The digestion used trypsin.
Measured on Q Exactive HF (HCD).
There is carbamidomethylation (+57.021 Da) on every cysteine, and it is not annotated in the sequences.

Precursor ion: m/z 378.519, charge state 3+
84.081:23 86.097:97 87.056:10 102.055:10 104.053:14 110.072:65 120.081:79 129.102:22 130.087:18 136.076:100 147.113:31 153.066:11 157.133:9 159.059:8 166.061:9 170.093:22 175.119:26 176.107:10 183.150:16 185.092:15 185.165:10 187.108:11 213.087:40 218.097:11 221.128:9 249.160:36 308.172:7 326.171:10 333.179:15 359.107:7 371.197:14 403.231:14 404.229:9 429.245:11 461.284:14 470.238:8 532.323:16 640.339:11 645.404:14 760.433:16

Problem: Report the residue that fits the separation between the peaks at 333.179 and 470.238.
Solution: Subtraction gives 137.059, which matches the residue mass of histidine (H) (137.059).

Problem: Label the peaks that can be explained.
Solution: y(1) = 147.11 | y(3) = 333.18 | y(4) = 470.24 | y(6) = 640.34 | y(7) 2+ = 371.20 | y(1)-H2O = 129.10 | y(1)-NH3 = 130.09 | a(1) = 87.06 | a(2) = 218.10 | int. GLH = 308.17 | K-NH3 immonium = 84.08 | L/I immonium = 86.10 | M immonium = 104.05 | H immonium = 110.07 | F immonium = 120.08

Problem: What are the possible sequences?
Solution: NMFTGLHADK (confidence 99%)